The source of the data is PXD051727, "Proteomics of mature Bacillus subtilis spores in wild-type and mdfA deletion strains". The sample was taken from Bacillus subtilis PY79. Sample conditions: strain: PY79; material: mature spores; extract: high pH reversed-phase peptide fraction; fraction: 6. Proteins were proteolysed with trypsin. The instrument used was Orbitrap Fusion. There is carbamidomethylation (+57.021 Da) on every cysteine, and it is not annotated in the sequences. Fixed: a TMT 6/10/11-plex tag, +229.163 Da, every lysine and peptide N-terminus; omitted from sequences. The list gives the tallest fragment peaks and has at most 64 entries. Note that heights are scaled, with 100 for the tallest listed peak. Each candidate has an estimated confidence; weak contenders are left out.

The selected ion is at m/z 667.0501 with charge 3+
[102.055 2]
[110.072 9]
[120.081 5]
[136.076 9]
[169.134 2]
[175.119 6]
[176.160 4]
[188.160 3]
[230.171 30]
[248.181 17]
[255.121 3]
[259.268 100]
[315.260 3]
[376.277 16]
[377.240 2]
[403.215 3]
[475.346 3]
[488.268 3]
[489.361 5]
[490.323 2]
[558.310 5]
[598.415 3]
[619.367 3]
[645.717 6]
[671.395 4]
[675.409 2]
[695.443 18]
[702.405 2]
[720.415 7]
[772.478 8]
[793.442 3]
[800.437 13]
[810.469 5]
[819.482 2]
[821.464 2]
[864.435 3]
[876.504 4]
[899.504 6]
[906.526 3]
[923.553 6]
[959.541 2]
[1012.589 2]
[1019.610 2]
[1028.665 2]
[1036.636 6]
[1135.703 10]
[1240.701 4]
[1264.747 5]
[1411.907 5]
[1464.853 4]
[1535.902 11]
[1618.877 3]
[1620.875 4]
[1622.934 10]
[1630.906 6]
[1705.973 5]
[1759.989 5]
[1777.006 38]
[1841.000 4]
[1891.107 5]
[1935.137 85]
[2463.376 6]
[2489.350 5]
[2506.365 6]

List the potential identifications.
M[Oxidation]SASIEVLLDKYR [firm, 99%]

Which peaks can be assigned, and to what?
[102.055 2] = imm E
[110.072 9] = n/a
[120.081 5] = n/a
[136.076 9] = imm Y
[169.134 2] = n/a
[175.119 6] = y1
[176.160 4] = n/a
[188.160 3] = n/a
[230.171 30] = cleaved tag
[248.181 17] = n/a
[255.121 3] = n/a
[259.268 100] = n/a
[315.260 3] = n/a
[376.277 16] = n/a
[377.240 2] = n/a
[403.215 3] = n/a
[475.346 3] = n/a
[488.268 3] = n/a
[489.361 5] = n/a
[490.323 2] = n/a
[558.310 5] = b4-CH4SO
[598.415 3] = n/a
[619.367 3] = n/a
[645.717 6] = precursor-CH4SO³⁺
[671.395 4] = b5-CH4SO
[675.409 2] = n/a
[695.443 18] = y3
[702.405 2] = n/a
[720.415 7] = n/a
[772.478 8] = n/a
[793.442 3] = y4-NH3
[800.437 13] = b6-CH4SO
[810.469 5] = y4
[819.482 2] = n/a
[821.464 2] = n/a
[864.435 3] = b6
[876.504 4] = n/a
[899.504 6] = b7-CH4SO
[906.526 3] = y5-NH3
[923.553 6] = y5
[959.541 2] = n/a
[1012.589 2] = b8-CH4SO
[1019.610 2] = y6-NH3
[1028.665 2] = n/a
[1036.636 6] = y6
[1135.703 10] = y7
[1240.701 4] = b10-CH4SO
[1264.747 5] = y8
[1411.907 5] = n/a
[1464.853 4] = y10
[1535.902 11] = y11
[1618.877 3] = n/a
[1620.875 4] = n/a
[1622.934 10] = y12
[1630.906 6] = n/a
[1705.973 5] = n/a
[1759.989 5] = n/a
[1777.006 38] = n/a
[1841.000 4] = n/a
[1891.107 5] = n/a
[1935.137 85] = n/a
[2463.376 6] = n/a
[2489.350 5] = n/a
[2506.365 6] = n/a

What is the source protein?
Sporulation-specific protease YabG (yabG, P37548), residues 145 to 157.

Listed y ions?
y1, y3, y4, y5, y6, y7, y8, y10, y11 and y12.

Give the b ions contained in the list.
b6.